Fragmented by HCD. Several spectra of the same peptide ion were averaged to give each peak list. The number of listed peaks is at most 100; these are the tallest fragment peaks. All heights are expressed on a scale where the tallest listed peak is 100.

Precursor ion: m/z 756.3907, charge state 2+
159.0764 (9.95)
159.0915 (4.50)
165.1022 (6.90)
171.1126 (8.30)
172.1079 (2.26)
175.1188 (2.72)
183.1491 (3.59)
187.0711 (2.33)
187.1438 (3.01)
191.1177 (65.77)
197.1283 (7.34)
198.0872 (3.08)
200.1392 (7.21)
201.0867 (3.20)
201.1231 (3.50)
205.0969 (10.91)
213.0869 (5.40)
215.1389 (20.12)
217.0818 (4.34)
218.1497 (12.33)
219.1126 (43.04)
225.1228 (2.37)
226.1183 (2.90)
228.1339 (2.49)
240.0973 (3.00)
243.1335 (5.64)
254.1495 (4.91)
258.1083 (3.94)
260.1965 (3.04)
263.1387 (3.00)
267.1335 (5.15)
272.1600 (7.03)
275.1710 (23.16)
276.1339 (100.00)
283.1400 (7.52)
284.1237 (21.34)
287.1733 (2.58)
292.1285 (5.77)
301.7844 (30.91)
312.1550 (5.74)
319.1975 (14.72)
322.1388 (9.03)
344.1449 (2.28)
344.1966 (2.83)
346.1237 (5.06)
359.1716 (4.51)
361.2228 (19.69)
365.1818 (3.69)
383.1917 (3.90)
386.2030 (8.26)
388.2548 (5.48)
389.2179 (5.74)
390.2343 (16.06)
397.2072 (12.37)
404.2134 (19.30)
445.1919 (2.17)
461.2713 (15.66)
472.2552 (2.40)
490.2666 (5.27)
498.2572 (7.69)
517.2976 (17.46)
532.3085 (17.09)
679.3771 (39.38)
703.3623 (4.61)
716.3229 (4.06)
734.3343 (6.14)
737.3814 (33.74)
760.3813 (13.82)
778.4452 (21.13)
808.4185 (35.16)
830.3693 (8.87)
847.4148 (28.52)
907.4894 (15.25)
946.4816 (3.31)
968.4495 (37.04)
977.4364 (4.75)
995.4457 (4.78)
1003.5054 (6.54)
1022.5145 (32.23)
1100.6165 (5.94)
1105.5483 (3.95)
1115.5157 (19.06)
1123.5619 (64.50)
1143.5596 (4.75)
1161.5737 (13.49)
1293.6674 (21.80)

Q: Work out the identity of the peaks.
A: y2 +AK = 218.1497; y3 +T = 319.1975; y4 +A = 390.2343; y5 +A = 461.2713; y6 +A = 532.3085; y7 +F = 679.3771; y8 +V = 778.4452; y9 +E = 907.4894; y10 +D = 1022.5145; y11 +T = 1123.5619; y13 +GL = 1293.6674; b2 +AF = 219.1126; b3 +G = 276.1339; b4 +L = 389.2179; b5 +T = 490.2666; b7 +DE = 734.3343; y2-H2O = 200.1392; y2-NH3 = 201.1231; y11-H2O = 1105.5483; b5-H2O = 472.2552; b7-H2O = 716.3229; a2 = 191.1177; a4 = 361.2228; int(GL) = 171.1126; int(LT-CO) = 187.1438; int(LT-H2O) = 197.1283; int(FG) = 205.0969; int(LT) = 215.1389; int(TD) = 217.0818; int(GLT-H2O) = 254.1495; int(GLT) = 272.1600; int(DEV) = 344.1449; int(TDE) = 346.1237; int(TDEV) = 445.1919

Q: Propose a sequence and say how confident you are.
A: {"AFGLTDEVFAAATAK": 0.99}